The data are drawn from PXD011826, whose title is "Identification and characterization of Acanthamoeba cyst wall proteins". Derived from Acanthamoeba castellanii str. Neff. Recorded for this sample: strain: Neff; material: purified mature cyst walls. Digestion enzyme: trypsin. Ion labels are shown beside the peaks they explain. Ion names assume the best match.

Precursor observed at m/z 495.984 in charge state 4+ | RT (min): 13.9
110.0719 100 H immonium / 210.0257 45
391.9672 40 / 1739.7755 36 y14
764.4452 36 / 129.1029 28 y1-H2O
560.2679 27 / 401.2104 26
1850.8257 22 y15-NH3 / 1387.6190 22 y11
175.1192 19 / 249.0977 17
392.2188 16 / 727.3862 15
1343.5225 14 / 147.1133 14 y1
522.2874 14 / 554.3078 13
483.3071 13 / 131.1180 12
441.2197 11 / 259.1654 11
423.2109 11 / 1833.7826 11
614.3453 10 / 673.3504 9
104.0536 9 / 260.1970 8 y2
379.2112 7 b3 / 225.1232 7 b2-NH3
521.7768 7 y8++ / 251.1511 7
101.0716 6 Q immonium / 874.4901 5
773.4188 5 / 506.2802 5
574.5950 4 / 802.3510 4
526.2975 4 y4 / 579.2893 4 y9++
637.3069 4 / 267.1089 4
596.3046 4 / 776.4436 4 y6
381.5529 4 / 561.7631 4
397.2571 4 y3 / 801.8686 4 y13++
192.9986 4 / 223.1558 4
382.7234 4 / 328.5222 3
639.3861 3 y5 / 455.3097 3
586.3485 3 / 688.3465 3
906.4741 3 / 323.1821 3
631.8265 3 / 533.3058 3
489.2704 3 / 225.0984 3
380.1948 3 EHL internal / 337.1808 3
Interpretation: LQHSQDDDHEHLEHLK
Est. probability: 0.99
Close rivals: none
PTMs: none; Chemical formula: C83H125N27O30; Theoretical neutral mass: 1979.9086 Da; Share of listed intensity explained: 37%; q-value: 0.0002; Stretches of unproven order: L1-Q2, S4-Q5, H9-E10